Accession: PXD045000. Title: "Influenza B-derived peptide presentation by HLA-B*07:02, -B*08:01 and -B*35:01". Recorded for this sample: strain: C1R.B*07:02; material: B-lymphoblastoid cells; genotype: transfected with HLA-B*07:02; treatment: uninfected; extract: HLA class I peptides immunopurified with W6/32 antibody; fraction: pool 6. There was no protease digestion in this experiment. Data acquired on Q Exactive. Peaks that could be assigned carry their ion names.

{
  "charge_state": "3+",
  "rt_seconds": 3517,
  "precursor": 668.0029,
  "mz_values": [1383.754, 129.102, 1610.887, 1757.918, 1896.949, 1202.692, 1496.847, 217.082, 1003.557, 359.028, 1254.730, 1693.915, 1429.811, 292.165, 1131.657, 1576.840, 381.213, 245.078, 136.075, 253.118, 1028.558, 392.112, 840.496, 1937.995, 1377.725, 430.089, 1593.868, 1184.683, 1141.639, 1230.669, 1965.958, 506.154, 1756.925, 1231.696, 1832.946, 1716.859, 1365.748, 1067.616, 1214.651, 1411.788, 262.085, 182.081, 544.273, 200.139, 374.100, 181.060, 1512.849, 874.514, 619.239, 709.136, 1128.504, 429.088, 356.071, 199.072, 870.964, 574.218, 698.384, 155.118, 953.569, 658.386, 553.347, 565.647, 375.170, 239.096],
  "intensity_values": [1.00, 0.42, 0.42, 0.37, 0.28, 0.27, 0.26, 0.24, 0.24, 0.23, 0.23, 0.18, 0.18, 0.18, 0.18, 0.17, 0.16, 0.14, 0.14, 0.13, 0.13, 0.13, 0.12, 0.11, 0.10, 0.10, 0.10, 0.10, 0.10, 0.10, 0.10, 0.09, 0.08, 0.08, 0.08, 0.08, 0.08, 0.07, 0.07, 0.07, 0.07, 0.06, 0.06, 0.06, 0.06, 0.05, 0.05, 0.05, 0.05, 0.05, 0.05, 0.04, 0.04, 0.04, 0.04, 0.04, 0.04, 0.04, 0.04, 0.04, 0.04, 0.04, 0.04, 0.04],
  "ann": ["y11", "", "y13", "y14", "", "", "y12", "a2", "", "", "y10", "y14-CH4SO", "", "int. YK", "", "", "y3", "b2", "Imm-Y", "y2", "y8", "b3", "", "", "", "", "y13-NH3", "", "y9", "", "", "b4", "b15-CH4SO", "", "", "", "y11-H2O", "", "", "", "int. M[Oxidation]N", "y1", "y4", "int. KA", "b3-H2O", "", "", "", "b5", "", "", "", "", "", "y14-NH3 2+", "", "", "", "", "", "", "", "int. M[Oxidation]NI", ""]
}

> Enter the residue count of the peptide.
16 amino acid residues.

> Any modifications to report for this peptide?
Reportable modification: yes; oxidation on M3.

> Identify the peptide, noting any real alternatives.
DEM[Oxidation]NIEIIRNTLYKAY
Probability: 99%

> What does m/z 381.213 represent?
Peak m/z 381.213 -> y3: the last 3 residues (KAY), charge 1+.